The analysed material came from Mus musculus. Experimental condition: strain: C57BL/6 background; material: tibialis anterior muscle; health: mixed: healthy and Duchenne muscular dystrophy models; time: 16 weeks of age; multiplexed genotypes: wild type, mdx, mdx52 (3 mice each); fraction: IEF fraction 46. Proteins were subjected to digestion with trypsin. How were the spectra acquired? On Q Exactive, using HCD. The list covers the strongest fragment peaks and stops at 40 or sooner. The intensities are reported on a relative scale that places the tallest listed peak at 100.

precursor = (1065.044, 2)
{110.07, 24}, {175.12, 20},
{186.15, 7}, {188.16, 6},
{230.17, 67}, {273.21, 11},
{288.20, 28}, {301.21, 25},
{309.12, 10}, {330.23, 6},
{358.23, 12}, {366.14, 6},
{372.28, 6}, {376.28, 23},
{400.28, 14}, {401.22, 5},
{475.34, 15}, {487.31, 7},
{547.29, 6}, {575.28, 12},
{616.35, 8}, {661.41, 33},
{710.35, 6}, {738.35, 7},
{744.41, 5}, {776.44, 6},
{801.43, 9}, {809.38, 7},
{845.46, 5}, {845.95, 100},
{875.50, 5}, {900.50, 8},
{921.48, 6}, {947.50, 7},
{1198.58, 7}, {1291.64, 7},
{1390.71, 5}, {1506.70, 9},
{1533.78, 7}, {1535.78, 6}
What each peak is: 376.28 y1 +K[TMT6plex], 475.34 y2 +V, 661.41 y4 +GE, 776.44 y5 +D, 875.50 y6 +V, 358.23 b1 +[TMT6plex]-Q, 575.28 b3 +GC[Carbamidomethyl], 738.35 b4 +Y, 809.38 b5 +A, 330.23 a1, 547.29 a3, 710.35 a4, 230.17 cleaved tag
Sequences that fit:
  [TMT6plex]-QGC[Carbamidomethyl]YAC[Carbamidomethyl]SVVVDGEVK[TMT6plex] | near certain, 99%
Formula: C85[13C]8H151N21[15N]2O29S2; Backbone bonds with an ion: 9 of 14; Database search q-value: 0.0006; Protein's organism: Mus musculus; Precursor neutral mass: 2128.073 Da